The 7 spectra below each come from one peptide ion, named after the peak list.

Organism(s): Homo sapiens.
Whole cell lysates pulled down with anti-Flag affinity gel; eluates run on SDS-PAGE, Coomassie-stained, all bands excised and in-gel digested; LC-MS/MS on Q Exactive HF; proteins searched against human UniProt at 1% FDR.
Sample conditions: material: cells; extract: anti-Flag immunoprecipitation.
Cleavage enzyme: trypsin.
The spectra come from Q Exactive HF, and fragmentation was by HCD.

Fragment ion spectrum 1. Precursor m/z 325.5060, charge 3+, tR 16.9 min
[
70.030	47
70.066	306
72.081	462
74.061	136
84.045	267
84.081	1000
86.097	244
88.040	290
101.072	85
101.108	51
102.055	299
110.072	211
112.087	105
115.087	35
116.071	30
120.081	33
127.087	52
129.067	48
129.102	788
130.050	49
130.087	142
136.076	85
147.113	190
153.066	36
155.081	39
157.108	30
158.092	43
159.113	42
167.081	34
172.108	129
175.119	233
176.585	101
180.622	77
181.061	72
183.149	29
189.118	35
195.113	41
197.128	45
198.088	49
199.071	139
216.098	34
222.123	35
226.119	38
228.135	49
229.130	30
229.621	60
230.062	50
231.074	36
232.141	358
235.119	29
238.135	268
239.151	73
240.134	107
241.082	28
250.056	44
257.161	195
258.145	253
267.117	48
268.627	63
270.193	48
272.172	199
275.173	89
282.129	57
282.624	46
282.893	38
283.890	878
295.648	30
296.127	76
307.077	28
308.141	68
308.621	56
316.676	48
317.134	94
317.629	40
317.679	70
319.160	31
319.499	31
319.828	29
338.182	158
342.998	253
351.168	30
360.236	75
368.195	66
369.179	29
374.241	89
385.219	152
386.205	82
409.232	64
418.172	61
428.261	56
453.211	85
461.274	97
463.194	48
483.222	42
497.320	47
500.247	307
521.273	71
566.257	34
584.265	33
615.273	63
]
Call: RIDDDKGR
Probability correct: 99%
Molecular formula: C38H67N15O15
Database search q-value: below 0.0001
Order not shown by the fragments: R1-I2
Peaks accounted for: 84.081 imm(K-NH3), 86.097 imm(L/I), 88.040 imm(D), 101.108 imm(K), 112.087 imm(R-NH3), 127.087 b2-NH3²⁺, 157.108 y1-H2O, 158.092 y1-NH3, 172.108 y3-NH3²⁺, 175.119 y1, 180.622 y3²⁺, 229.130 y4-H2O²⁺, 229.621 y4-NH3²⁺, 232.141 y2, 238.135 y4²⁺, 270.193 b2, 295.648 y5²⁺, 308.141 b5²⁺, 319.499 precursor-H2O³⁺, 319.828 precursor-NH3³⁺, 360.236 y3, 368.195 b3-NH3, 385.219 b3, 483.222 b4-NH3, 500.247 b4, 615.273 b5

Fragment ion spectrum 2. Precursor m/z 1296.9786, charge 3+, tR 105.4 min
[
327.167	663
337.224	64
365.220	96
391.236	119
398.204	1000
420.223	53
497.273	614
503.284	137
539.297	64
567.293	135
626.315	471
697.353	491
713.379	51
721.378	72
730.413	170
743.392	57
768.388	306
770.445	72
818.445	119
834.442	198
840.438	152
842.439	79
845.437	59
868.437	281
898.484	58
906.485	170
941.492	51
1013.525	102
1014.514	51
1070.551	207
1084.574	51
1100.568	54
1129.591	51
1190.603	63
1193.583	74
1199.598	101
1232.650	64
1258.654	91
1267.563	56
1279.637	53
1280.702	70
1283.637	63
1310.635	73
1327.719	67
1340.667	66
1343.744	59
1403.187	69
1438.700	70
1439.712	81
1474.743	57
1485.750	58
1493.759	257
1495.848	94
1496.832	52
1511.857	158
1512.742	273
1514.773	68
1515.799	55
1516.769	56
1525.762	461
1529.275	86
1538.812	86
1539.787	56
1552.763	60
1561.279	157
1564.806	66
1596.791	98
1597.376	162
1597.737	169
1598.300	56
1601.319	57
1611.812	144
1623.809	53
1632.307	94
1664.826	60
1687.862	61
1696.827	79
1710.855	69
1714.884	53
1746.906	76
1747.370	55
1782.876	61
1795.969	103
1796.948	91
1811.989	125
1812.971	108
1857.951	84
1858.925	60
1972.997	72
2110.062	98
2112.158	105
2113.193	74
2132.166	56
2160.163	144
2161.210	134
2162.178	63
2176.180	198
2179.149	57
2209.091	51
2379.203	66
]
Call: (ac)-AAAAAVEAAAPM(ox)GALWGLVHDFVVGQQEGPADQVAADVK
Probability correct: 99%
Molecular formula: C172H266N46O55S
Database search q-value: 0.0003
Order not shown by the fragments: A1-A4, P11-W16, G17-L18, V19-H20, G25-Q27, P30-A31, Q33-V34, A35-K39
Peaks accounted for: 327.167 b4, 398.204 b5, 497.273 b6, 503.284 y5, 626.315 b7, 697.353 b8, 713.379 y7-NH3, 730.413 y7, 768.388 b9, 845.437 y8, 1013.525 y10, 1070.551 y11, 1193.583 b14-H2O, 1199.598 y12, 1310.635 y13-NH3, 1438.700 b29²⁺, 1493.759 y29-CH4SO²⁺, 1512.742 y15, 1516.769 y29-H2O²⁺, 1525.762 y29²⁺, 1529.275 y30-CH4SO²⁺, 1552.763 y30-NH3²⁺, 1561.279 y30²⁺, 1564.806 y31-CH4SO²⁺, 1596.791 y31²⁺, 1611.812 y16, 1623.809 y32-NH3²⁺, 1632.307 y32²⁺, 1696.827 y33²⁺, 1710.855 y17, 1857.951 y18, 1972.997 y19, 2209.091 y21, 2379.203 y23

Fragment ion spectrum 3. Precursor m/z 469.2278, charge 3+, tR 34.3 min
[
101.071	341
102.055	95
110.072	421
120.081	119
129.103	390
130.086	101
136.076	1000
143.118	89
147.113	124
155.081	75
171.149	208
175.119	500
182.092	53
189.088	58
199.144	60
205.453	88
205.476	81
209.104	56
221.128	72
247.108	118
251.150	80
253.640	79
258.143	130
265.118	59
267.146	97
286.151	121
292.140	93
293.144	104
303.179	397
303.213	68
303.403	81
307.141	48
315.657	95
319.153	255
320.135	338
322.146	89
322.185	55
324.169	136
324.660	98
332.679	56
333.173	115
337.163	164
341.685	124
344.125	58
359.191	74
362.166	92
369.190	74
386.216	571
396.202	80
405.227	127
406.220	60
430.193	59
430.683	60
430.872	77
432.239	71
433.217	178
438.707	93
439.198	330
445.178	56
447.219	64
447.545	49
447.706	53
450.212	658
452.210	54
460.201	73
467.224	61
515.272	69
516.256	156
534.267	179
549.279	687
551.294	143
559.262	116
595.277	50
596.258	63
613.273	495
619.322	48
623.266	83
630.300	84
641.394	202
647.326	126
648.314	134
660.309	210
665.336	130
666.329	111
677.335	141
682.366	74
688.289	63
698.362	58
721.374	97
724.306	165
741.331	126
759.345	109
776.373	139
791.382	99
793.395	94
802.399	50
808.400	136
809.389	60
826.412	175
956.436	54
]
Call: QAHLTNQYM(ox)QR
Probability correct: 99%
Molecular formula: C58H92N20O19S
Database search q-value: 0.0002
Order not shown by the fragments: Q1-H3
Peaks accounted for: 101.071 a1, 110.072 imm(H), 136.076 imm(Y), 175.119 y1, 182.092 b2-H2O, 209.104 AH internal, 251.150 HL internal, 267.146 b5-H2O²⁺, 286.151 y2-NH3, 303.179 y2, 307.141 y4²⁺, 319.153 b3-H2O, 320.135 b3-NH3, 322.185 AHL internal, 324.169 b6-H2O²⁺, 324.660 b6-NH3²⁺, 333.173 b6²⁺, 337.163 b3, 386.216 y3-CH4SO, 432.239 b4-H2O, 433.217 b4-NH3, 450.212 y3, 534.267 b5-NH3, 549.279 y4-CH4SO, 551.294 b5, 595.277 y9-NH3²⁺, 596.258 y4-NH3, 613.273 y4, 630.300 y10-H2O²⁺, 647.326 b6-H2O, 648.314 b6-NH3, 665.336 b6, 677.335 y5-CH4SO, 724.306 y5-NH3, 741.331 y5, 776.373 b7-NH3, 791.382 y6-CH4SO, 793.395 b7, 956.436 y7

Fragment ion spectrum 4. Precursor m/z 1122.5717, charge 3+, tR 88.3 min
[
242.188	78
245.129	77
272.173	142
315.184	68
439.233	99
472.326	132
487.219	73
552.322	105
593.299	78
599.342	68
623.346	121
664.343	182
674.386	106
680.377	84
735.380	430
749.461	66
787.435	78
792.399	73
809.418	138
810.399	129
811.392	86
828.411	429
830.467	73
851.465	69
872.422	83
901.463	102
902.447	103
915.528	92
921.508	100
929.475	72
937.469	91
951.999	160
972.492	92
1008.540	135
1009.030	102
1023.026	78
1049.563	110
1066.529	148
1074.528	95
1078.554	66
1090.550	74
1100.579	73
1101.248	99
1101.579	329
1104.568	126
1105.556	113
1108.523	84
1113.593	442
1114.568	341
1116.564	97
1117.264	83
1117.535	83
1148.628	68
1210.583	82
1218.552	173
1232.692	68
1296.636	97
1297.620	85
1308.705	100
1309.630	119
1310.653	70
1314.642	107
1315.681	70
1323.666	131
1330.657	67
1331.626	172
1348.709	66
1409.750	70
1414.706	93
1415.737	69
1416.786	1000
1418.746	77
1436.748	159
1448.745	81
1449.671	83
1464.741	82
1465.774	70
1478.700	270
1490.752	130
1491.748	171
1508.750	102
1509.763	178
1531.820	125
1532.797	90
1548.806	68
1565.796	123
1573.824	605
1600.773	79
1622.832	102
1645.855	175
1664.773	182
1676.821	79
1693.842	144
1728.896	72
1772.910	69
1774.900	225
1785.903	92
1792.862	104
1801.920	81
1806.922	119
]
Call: NREEM(ox)LLNSDIFWKPQEAVQGDVGSFVLK
Probability correct: 90%
Molecular formula: C150H233N39O47S
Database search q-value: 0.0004
Order not shown by the fragments: N1-L7, N8-D10, P15-Q16, E17-A18, G21-D22, V23-K29
Peaks accounted for: 242.188 y2-H2O, 749.461 y7, 851.465 y16²⁺, 902.447 b7, 921.508 y9, 1009.030 y18-H2O²⁺, 1049.563 y10, 1116.564 precursor-H2O³⁺, 1148.628 y11, 1218.552 b10, 1331.626 b11, 1348.709 y13, 1414.706 b12-CH4SO, 1478.700 b12, 1573.824 y15, 1600.773 b13-CH4SO, 1664.773 b13, 1792.862 b14

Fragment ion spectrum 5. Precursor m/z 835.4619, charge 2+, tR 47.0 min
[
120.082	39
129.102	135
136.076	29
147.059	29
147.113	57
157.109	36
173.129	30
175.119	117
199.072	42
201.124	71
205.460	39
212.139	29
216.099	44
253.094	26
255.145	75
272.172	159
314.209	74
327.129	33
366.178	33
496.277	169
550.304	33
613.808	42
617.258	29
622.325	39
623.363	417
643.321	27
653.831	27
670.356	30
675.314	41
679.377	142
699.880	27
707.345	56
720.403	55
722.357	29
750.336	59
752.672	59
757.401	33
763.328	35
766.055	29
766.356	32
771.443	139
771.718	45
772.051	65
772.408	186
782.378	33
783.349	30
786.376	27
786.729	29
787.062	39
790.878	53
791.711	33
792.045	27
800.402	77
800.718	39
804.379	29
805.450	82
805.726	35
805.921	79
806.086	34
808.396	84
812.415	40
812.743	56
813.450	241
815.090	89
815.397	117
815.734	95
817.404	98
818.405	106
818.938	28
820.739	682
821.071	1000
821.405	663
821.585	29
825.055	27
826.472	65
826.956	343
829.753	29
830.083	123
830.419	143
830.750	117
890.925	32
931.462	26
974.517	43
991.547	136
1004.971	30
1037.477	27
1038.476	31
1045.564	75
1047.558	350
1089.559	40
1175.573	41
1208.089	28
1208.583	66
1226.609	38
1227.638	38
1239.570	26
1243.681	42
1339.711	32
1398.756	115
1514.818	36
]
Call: TVIIHDRPDITHPR
Probability correct: 99%
Molecular formula: C73H120N24O21
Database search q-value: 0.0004
Order not shown by the fragments: T1-V2, H5-D6, R7-D9, I10-H12
Peaks accounted for: 157.109 y1-H2O, 173.129 a2, 175.119 y1, 201.124 b2, 255.145 y2-NH3, 272.172 y2, 314.209 b3, 366.178 IHD internal, 496.277 y8²⁺, 613.808 y10-NH3²⁺, 622.325 y10²⁺, 623.363 y5, 670.356 y11-NH3²⁺, 679.377 b6, 699.880 b12²⁺, 826.956 precursor-NH3²⁺, 974.517 y8-NH3, 991.547 y8, 1047.558 b9, 1089.559 y9-NH3, 1226.609 y10-NH3, 1243.681 b11-H2O, 1398.756 b12

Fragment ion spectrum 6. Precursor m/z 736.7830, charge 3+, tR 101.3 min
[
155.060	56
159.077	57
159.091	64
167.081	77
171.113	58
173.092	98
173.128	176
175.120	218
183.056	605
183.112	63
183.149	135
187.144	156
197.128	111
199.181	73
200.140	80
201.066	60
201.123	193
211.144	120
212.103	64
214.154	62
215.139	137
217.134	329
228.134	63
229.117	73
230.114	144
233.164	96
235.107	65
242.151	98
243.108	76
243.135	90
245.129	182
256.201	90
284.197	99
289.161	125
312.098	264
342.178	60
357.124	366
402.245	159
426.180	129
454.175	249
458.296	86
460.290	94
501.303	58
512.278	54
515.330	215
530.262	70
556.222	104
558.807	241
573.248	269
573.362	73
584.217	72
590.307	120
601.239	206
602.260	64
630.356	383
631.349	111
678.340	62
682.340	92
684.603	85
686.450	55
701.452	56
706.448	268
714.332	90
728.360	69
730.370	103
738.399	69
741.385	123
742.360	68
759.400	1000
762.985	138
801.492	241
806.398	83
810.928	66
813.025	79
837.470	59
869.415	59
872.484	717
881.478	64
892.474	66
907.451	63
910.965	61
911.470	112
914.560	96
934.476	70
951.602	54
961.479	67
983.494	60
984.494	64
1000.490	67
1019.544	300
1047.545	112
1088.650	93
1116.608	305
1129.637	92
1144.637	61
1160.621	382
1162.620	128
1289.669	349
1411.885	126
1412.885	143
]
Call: TAGLNQVLPLIHHLLLSLQK
Probability correct: 90%
Molecular formula: C102H174N28O26
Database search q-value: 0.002
Order not shown by the fragments: T1-A2, L4-V7, P9-I11, H13-L14, L15-K20
Peaks accounted for: 173.092 b2, 212.103 b3-H2O, 230.114 b3, 701.452 y6, 706.448 y12²⁺, 762.985 y13²⁺, 951.602 y8, 1088.650 y9, 1411.885 y12, 1412.885 y12 isotope

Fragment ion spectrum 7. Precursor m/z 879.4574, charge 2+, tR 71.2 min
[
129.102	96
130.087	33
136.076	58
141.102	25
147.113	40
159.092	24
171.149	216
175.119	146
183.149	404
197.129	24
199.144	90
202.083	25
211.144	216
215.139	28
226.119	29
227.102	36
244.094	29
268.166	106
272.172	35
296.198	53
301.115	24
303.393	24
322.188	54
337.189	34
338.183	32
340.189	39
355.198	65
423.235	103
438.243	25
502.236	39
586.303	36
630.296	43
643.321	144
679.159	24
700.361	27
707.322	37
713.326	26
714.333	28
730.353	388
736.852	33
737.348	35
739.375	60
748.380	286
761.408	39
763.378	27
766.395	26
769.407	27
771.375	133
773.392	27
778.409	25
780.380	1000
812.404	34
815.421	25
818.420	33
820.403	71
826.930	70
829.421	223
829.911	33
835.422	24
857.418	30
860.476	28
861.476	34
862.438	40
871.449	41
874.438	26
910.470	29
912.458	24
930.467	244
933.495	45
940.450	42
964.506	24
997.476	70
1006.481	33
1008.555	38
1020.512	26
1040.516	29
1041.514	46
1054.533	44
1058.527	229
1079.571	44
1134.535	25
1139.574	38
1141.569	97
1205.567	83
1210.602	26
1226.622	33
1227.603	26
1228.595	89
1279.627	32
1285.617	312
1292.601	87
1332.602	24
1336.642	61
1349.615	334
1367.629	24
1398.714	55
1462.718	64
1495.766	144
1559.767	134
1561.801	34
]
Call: VVPLGSM(ox)QTVSGYTFR
Probability correct: 90%
Molecular formula: C78H124N20O24S
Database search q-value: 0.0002
Order not shown by the fragments: none
Peaks accounted for: 136.076 imm(Y), 171.149 a2, 175.119 y1, 183.149 PL-CO internal, 197.129 VP internal, 199.144 b2, 211.144 PL internal, 268.166 PLG internal, 296.198 b3, 322.188 y2, 355.198 PLGS internal, 423.235 y3, 502.236 PLGSM(ox) internal, 586.303 y4, 630.296 PLGSM(ox)Q internal, 643.321 y5, 700.361 b7, 713.326 y6-NH3, 730.353 y6, 748.380 y14-CH4SO²⁺, 771.375 y14-H2O²⁺, 780.380 y14²⁺, 812.404 y7-NH3, 829.421 y7, 829.911 y15²⁺, 912.458 b9-NH3, 930.467 y8, 1040.516 y9-H2O, 1041.514 y9-NH3, 1058.527 y9, 1141.569 y10-CH4SO, 1205.567 y10, 1228.595 y11-CH4SO, 1285.617 y12-CH4SO, 1292.601 y11, 1332.602 y12-NH3, 1349.615 y12, 1462.718 y13, 1559.767 y14